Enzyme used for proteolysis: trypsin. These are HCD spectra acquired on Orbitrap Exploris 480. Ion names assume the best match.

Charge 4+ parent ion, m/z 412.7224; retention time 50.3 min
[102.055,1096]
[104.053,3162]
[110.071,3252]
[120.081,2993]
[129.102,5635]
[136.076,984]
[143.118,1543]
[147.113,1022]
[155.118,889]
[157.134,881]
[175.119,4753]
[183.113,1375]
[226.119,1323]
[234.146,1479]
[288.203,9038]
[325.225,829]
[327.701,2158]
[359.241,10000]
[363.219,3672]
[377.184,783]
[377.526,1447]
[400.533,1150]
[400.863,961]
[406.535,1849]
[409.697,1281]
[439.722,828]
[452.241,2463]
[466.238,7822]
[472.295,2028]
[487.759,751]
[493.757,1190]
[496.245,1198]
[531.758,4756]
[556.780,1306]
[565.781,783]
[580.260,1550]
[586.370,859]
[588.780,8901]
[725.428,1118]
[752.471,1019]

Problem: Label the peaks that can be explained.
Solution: {"175.119": "y1", "288.203": "y2", "359.241": "y3", "586.370": "y5", "409.697": "b6²⁺", "466.238": "b7²⁺", "531.758": "b8²⁺", "588.780": "b9²⁺", "120.081": "b2-H2O²⁺", "102.055": "imm. E", "104.053": "imm. M"}

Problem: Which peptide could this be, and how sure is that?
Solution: KQM(ox)ERELMNLAIR
Assignment confidence: very strong, 98%
Close rivals: none in contention

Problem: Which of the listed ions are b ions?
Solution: b6, b7, b8 and b9.

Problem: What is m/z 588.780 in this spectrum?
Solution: The ion at m/z 588.780 is b9²⁺, corresponding to the first 9 residues (KQMERELMN), charge 2+.

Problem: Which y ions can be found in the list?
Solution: y1, y2, y3 and y5.

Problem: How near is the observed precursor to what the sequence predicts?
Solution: Error in ppm: +0.5 (calculated m/z 412.7222).